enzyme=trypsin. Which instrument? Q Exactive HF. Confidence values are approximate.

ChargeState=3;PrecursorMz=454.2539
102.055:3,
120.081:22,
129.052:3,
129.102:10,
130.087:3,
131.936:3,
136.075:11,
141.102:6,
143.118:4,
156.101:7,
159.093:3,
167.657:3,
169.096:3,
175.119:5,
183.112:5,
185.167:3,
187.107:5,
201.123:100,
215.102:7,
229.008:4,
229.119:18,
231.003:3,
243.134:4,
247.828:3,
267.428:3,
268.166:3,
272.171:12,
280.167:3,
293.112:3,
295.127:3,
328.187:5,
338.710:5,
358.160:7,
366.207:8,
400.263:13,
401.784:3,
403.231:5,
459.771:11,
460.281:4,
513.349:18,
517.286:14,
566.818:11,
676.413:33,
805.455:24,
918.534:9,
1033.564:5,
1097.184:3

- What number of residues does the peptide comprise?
  11 residues long.

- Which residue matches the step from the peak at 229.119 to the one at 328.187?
  They sit 99.068 apart, and that matches valine (V) (residue mass 99.068).

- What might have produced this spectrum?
  DIVDIEYIKPR
P(correct): 99%

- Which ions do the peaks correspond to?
  175.119 is y1 | 272.171 is y2 | 400.263 is y3 | 513.349 is y4 | 676.413 is y5 | 338.710 is y5²⁺ | 805.455 is y6 | 403.231 is y6²⁺ | 918.534 is y7 | 459.771 is y7²⁺ | 1033.564 is y8 | 517.286 is y8²⁺ | 566.818 is y9²⁺ | 229.119 is b2 | 328.187 is b3 | 201.123 is a2 | 187.107 is internal VD-CO | 215.102 is internal VD | 243.134 is internal IE | 293.112 is internal EY | 358.160 is internal DIE | 102.055 is immonium E | 136.075 is immonium Y

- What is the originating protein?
  YIEGIA domain-containing protein (BATR1942_09300, A0ABN3ZDC6), residues 158 to 168.

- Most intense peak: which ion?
  You are looking at a2 at m/z 201.123, which corresponds to the first 2 residues (DI), charge 1+, minus CO.

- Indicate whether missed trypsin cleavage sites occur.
  Zero missed sites.